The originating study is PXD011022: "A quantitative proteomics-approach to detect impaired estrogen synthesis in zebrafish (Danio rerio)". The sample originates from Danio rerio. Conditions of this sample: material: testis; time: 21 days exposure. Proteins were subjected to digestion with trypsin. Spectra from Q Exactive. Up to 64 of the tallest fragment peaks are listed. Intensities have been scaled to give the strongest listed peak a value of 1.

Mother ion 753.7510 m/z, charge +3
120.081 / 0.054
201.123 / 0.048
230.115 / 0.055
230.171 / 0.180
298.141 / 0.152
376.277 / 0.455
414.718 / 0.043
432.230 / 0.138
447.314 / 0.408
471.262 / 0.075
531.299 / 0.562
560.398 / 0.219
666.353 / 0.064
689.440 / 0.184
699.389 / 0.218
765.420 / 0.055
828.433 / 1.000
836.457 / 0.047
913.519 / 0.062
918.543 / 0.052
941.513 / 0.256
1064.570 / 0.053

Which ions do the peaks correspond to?
mz,ion
376.277,y1 +K[TMT6plex]
447.314,y2 +A
560.398,y3 +L
689.440,y4 +E
918.543,y6 +TQ
432.230,b2 +[TMT6plex]-DS
531.299,b3 +V
699.389,b5 +PA
828.433,b6 +E
941.513,b7 +L
913.519,a7
201.123,int. LS
230.115,int. TQ
298.141,int. PAE
230.171,whole tag

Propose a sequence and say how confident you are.
[TMT6plex]-DSVPAELLSEATQELAK[TMT6plex] (secure)

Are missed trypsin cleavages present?
None present.

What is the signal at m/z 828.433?
m/z 828.433 is due to b6, that is, the first 6 residues (DSVPAE), charge 1+.